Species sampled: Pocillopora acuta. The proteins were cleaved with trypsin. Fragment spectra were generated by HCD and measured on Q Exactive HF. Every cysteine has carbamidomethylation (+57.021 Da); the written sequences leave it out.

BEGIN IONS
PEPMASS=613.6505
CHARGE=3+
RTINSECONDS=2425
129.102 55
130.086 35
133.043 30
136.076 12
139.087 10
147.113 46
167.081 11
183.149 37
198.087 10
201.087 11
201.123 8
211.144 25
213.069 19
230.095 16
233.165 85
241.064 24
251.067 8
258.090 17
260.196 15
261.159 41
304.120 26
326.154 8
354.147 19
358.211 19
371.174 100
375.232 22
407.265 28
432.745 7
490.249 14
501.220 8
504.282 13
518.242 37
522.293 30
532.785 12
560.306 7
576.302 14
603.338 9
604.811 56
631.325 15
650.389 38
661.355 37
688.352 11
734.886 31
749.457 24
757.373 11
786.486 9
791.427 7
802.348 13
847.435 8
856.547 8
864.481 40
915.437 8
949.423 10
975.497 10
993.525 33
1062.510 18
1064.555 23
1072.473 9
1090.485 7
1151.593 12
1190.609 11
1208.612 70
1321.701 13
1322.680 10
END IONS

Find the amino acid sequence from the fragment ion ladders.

Precursor record: m/z 613.6505 | charge 3+ | neutral mass 1837.930 Da.

y-ion ladder, read starting at the C-terminus, from H2O plus a proton (19.018):
y1 147.113: +128.095 = K
y2 260.196: +113.083 = L/I
y3 407.265: +147.069 = F
y4 522.293: +115.028 = D
y5 650.389: +128.096 = K
y6 749.457: +99.068 = V
y7 864.481: +115.024 = D
y8 993.525: +129.044 = E
y9 1064.555: +71.030 = A
y10 1151.593: +87.038 = S
y11 1208.612: +57.019 = G
y12 1321.701: +113.089 = L/I
Difference between MH+ and the last y ion: 517.24 = a gap of unknown composition

Reading from the N-terminal end, the b series starts at a proton (1.007):
b2 258.090: +257.083 = a gap, perhaps C(+57.02) + P, or E + Q
b3 371.174: +113.084 = L/I
b4 518.242: +147.068 = F
b5 631.325: +113.083 = L/I
b6 688.352: +57.027 = G
b ion 1090.485: +402.133 = a gap of unknown composition

These steps get as far as [257.083]LFLGSAEDVKDFLK, leaving the gaps open. L = Leu or Ile.

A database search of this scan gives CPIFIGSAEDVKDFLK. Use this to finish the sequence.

- C[+57.0215]P: calculated 257.083, observed 257.083
Its calculated mass is 1837.928 Da, and the precursor gives 1837.930.

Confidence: 0.99
Assigned peaks: b3 at 371.174, int. IF-CO at 233.165, y11 at 1208.612, y11(2+) at 604.811, y1-H2O at 129.102, y1 at 147.113, int. IF at 261.159, y7 at 864.481, y5 at 650.389, y12(2+) at 661.355, int. PI-CO at 183.149, b4 at 518.242, y1-NH3 at 130.086, y8 at 993.525, y13(2+) at 734.886, a1 at 133.043, y4 at 522.293, y3 at 407.265, int. PI at 211.144, y6 at 749.457, y9 at 1064.555, y6(2+) at 375.232, int. PIF at 358.211, b2 at 258.090, a2 at 230.095, b5 at 631.325, y2 at 260.196, y10(2+) at 576.302, a4 at 490.249, y12 at 1321.701, y4-H2O at 504.282, y9(2+) at 532.785, y10 at 1151.593, b7-H2O at 757.373, b6 at 688.352, int. AE at 201.087, y11-H2O at 1190.609, b10-H2O at 1072.473, y7(2+) at 432.745, y14(2+) at 791.427, y15(3+) at 560.306, b10 at 1090.485